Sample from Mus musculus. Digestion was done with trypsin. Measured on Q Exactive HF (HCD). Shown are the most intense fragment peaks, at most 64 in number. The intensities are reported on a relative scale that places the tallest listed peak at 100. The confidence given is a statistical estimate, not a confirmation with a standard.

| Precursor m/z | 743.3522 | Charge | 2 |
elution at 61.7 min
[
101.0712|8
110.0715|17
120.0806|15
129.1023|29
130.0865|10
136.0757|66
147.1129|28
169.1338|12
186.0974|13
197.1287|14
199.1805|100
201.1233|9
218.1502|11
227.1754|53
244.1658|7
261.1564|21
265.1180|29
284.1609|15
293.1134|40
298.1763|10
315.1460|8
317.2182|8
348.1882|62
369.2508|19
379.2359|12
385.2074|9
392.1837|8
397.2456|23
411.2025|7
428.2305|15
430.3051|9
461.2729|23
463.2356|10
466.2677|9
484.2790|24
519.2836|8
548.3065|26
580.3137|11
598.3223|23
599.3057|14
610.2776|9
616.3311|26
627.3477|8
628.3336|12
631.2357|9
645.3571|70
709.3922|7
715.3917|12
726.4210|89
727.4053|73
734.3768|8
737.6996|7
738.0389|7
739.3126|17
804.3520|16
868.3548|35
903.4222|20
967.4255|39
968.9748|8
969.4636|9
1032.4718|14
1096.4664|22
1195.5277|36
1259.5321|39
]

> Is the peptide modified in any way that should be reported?
Reportable modification: yes; oxidation on M8.

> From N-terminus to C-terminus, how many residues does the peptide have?
13 residues in total.

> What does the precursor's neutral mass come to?
The m/z less the proton mass (1.00728), all multiplied by 2, is 1484.690 Da.

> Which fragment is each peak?
147.1129 [y1 +K]; 218.1502 [y2 +A]; 463.2356 [y5 +GGM]; 739.3126 [y7 +EM(+15.99)]; 868.3548 [y8 +E]; 967.4255 [y9 +V]; 1096.4664 [y10 +E]; 1259.5321 [y11 +Y]; 227.1754 [b2 +LI]; 519.2836 [b4 +YE]; 129.1023 [y1-H2O]; 130.0865 [y1-NH3]; 201.1233 [y2-NH3]; 804.3520 [y8-CH4SO]; 903.4222 [y9-CH4SO]; 1032.4718 [y10-CH4SO]; 1195.5277 [y11-CH4SO]; 199.1805 [a2]; 392.1837 [internal-YEV]; 136.0757 [Imm-Y]

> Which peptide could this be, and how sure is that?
{"LIYEVEEM(+15.99)GGMAK": "confident"}